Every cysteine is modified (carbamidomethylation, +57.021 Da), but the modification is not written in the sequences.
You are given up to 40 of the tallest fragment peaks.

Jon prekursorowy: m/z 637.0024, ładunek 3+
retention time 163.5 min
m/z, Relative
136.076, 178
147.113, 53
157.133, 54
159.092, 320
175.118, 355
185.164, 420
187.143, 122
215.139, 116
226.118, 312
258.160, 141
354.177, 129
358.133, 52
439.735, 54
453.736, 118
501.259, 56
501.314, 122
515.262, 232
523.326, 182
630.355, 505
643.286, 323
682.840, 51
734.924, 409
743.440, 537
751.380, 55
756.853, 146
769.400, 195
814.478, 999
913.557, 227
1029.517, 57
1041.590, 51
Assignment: WVNAGDPQQVAIEVNIR
P(correct): 99%
Modified residues: none
Molecular formula: C84H133N25O26
Error: +0.0 ppm
Bond coverage: 8 of 16
Protein match: Tetratricopeptide repeat protein (PP_1787, Q88LY9)
Position in protein: 37-53
Precursor neutral mass: 1907.985 Da
Peak annotations:
- y1 +R, 175.118
- y4 +VNI, 501.314
- y5 +E, 630.355
- y6 +I, 743.440
- y7 +A, 814.478
- y8 +V, 913.557
- y9 +Q, 1041.590
- b6, 643.286
- a2, 258.160
- int. PQ, 226.118
- int. PQQ, 354.177
- int. NAGD, 358.133
- W immonium, 159.092

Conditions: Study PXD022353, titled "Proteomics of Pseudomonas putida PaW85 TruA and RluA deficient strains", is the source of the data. Derived from Pseudomonas putida KT2440. Experimental condition: strain: PaW85 (KT2440 isogenic); material: whole cells; genotype: wild type; medium: M9 glucose + casamino acids; time: mid-log phase. The sample was digested using trypsin. Acquisition was done on LTQ Orbitrap XL.